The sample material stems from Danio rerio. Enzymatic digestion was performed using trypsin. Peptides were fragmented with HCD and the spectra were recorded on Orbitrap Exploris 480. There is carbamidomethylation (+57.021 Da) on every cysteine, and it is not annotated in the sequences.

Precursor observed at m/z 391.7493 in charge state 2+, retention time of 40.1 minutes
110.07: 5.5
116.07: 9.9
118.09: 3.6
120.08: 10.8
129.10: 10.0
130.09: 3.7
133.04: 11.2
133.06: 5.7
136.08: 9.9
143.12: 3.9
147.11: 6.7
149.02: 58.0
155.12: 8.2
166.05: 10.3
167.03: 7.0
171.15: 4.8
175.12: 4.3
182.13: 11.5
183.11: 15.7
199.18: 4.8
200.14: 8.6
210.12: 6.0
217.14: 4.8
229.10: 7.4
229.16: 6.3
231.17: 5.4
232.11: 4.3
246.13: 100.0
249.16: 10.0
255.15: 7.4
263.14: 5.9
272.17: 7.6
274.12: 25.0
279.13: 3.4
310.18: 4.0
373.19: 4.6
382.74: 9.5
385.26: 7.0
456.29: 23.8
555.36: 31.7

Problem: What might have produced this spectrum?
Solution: QVVALPR, very strong

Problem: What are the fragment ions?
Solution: 175.12 y1 | 200.14 a2 | 210.12 b2-H2O | 255.15 y2-NH3 | 272.17 y2 | 310.18 b3-NH3 | 382.74 parent-H2O++ | 385.26 y3 | 456.29 y4 | 555.36 y5

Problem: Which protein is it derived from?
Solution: 2-iminobutanoate/2-iminopropanoate deaminase (rida, Q6AXL2), residues 110 to 116.

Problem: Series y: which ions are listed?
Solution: y1, y2, y3, y4 and y5.